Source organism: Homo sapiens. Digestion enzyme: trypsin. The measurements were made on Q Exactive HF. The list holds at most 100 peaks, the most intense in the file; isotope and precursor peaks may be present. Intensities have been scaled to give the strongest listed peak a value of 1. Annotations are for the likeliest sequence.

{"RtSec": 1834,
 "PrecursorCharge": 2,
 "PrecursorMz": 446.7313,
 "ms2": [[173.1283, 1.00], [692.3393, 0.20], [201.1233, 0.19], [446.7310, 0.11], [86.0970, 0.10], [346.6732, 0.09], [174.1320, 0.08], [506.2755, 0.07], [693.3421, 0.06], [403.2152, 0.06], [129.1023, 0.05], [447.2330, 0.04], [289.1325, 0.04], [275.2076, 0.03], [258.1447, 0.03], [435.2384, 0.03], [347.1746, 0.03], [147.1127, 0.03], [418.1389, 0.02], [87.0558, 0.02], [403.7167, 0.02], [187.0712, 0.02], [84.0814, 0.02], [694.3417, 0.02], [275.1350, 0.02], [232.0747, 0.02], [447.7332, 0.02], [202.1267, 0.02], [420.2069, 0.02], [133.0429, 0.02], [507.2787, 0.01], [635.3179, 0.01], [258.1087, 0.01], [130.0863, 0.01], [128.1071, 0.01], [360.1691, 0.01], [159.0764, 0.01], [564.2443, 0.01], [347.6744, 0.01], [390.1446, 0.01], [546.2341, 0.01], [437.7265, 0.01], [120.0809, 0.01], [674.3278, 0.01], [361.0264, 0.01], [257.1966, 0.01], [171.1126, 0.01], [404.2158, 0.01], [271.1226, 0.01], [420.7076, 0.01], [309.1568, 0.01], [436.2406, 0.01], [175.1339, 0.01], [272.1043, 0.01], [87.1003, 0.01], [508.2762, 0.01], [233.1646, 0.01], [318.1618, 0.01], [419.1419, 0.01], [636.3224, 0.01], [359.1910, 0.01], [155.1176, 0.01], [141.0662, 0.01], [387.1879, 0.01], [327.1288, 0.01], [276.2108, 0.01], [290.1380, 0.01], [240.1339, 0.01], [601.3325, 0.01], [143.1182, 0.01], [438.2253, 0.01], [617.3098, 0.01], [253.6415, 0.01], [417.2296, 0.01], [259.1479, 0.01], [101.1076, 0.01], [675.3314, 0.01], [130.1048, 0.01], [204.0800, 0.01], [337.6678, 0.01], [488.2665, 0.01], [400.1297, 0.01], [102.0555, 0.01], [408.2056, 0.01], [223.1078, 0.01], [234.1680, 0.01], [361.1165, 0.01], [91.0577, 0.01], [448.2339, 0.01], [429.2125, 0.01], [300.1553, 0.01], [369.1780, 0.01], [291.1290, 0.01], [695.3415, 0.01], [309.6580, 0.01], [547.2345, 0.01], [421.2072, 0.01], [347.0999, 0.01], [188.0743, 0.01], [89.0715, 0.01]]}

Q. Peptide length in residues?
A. Number of residues: 8.

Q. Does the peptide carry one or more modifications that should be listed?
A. Yes, the peptide carries carbamidomethylation on C6.

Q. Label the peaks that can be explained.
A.
  84.0814 Imm-K-NH3
  86.0970 Imm-L/I
  87.1003 Imm-L/I 13C
  101.1076 Imm-K
  102.0555 Imm-E
  129.1023 y1-H2O
  130.0863 y1-NH3
  130.1048 y1-H2O 13C
  133.0429 Imm-C(cam)
  143.1182 internal-LG-CO
  147.1127 y1
  159.0764 internal-GE-CO
  171.1126 internal-LG
  173.1283 a2
  174.1320 a2 13C
  175.1339 a2 13C2
  187.0712 internal-GE
  188.0743 internal-GE 13C
  201.1233 b2
  202.1267 b2 13C
  204.0800 internal-AC(cam)-CO
  232.0747 internal-AC(cam)
  240.1339 b3-H2O
  253.6415 y4^2
  257.1966 y2-H2O
  258.1087 internal-GEA
  258.1447 b3
  259.1479 b3 13C
  275.2076 y2
  276.2108 y2 13C
  289.1325 internal-C(cam)K
  290.1380 internal-C(cam)K 13C
  300.1553 internal-LGE
  309.1568 y5-H2O^2
  309.6580 y5-H2O^2 13C
  318.1618 y5^2
  337.6678 y6-H2O^2
  346.6732 y6^2
  347.1746 y6^2 13C
  347.6744 y6^2 13C2
  359.1910 a4
  360.1691 internal-AC(cam)K
  361.1165 internal-EAC(cam)
  369.1780 b4-H2O
  387.1879 b4
  403.2152 y7^2
  403.7167 y7^2 13C
  404.2158 y7^2 13C2
  417.2296 y3-H2O
  418.1389 internal-GEAC(cam)
  419.1419 internal-GEAC(cam) 13C
  435.2384 y3
  436.2406 y3 13C
  437.7265 parent-H2O^2
  438.2253 parent-H2O^2 13C
  446.7310 parent^2
  447.2330 parent^2 13C
  447.7332 parent^2 13C2
  448.2339 parent^2 13C3
  488.2665 y4-H2O
  506.2755 y4
  507.2787 y4 13C
  617.3098 y5-H2O
  635.3179 y5
  636.3224 y5 13C
  674.3278 y6-H2O
  675.3314 y6-H2O 13C
  692.3393 y6
  693.3421 y6 13C
  694.3417 y6 13C2
  695.3415 y6 13C3

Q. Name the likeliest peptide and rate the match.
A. SLGEAC(cam)KK, 99%

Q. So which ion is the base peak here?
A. Identity of m/z 173.1283: a2 - the first 2 residues (SL), charge 1+, minus CO.

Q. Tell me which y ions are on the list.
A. y1, y2, y3, y4, y5, y6 and y7.